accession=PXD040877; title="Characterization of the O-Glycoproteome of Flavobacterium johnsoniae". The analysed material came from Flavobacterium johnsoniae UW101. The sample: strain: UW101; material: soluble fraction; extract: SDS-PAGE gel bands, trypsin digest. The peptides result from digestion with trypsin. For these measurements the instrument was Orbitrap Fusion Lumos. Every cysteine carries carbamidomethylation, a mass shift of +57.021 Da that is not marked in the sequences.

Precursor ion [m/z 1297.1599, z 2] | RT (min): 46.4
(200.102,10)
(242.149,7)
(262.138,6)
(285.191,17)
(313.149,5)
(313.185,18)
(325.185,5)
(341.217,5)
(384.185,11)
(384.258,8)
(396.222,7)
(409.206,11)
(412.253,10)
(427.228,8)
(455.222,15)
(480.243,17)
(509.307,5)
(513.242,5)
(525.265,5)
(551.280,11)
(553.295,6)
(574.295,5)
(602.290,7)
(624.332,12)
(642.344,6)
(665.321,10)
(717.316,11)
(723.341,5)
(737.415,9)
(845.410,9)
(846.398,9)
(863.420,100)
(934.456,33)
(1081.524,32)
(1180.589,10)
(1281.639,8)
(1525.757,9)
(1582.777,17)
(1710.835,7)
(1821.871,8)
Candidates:
1. AAGLVETLQGAGPFTVFAPTNAAFDK: 0.99
Chemical formula: C119H181N29O36
Calculated mass: 2592.3224 Da
Precursor error: -6.6 ppm
Backbone bonds with an ion: 17 of 25
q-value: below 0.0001
Source protein: Beta-Ig-H3/fasciclin (Fjoh_2765, A5FG84)
Location: 58-83
Species: Flavobacterium johnsoniae
Observed mass: 2592.305 Da
Residues the ladder does not order: A1-G3, E6-T7, L8-Q9, G10-A11, P13-F14, P19-T20, D25-K26
Assignments:
| m/z | ion |
|---|---|
| 200.102 | b3 |
| 242.149 | internal LQ |
| 262.138 | y2 |
| 285.191 | a4 |
| 313.149 | internal PTN |
| 313.185 | b4 |
| 341.217 | internal AGLV |
| 384.185 | internal APTN |
| 384.258 | a5 |
| 409.206 | y3 |
| 412.253 | b5 |
| 455.222 | internal PTNAA |
| 480.243 | y4 |
| 551.280 | y5 |
| 602.290 | internal PTNAAF |
| 624.332 | b7-18 |
| 642.344 | b7 |
| 665.321 | y6 |
| 737.415 | b8-18 |
| 845.410 | y8-18 |
| 846.398 | y8-17 |
| 863.420 | y8 |
| 934.456 | y9 |
| 1081.524 | y10 |
| 1180.589 | y11 |
| 1281.639 | y12 |
| 1525.757 | y14 |
| 1582.777 | y15 |
| 1710.835 | y17 |
| 1821.871 | y18-17 |